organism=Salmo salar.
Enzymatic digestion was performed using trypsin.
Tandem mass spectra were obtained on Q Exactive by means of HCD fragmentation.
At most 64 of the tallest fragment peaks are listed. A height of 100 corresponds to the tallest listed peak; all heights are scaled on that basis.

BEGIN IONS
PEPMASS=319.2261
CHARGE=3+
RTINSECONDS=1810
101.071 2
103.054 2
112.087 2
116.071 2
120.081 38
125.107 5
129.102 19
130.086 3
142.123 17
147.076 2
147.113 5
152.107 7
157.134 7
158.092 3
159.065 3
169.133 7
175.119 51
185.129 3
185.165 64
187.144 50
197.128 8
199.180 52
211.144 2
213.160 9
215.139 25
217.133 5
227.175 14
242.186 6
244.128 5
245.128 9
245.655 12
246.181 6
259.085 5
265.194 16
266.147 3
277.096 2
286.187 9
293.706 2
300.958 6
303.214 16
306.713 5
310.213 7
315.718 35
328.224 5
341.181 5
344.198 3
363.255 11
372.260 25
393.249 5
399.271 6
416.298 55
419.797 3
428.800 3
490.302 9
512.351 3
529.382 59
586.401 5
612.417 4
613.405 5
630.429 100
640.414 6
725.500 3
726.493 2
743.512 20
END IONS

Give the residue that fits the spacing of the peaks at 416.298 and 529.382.
The match is leucine or isoleucine (L/I): gap 113.084, residue mass 113.084.

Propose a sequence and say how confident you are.
VILTILKR
Assignment confidence: near certain, 99%
Close rivals: nothing close

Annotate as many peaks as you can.
175.119 → y1
303.214 → y2
416.298 → y3
529.382 → y4
265.194 → y4^2
630.429 → y5
315.718 → y5^2
743.512 → y6
372.260 → y6^2
428.800 → y7^2
213.160 → b2
158.092 → y1-NH3
286.187 → y2-NH3
399.271 → y3-NH3
512.351 → y4-NH3
612.417 → y5-H2O
613.405 → y5-NH3
306.713 → y5-H2O^2
725.500 → y6-H2O
726.493 → y6-NH3
363.255 → y6-H2O^2
419.797 → y7-H2O^2
185.165 → a2
187.144 → int. LT-CO
197.128 → int. LT-H2O
199.180 → int. IL-CO
215.139 → int. LT
227.175 → int. IL
242.186 → int. LK
310.213 → int. ILT-H2O
328.224 → int. ILT
112.087 → imm. R-NH3

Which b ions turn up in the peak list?
b2.

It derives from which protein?
Sex hormone-binding globulin (shbg, A0A1S3N6W1), residues 288 to 295.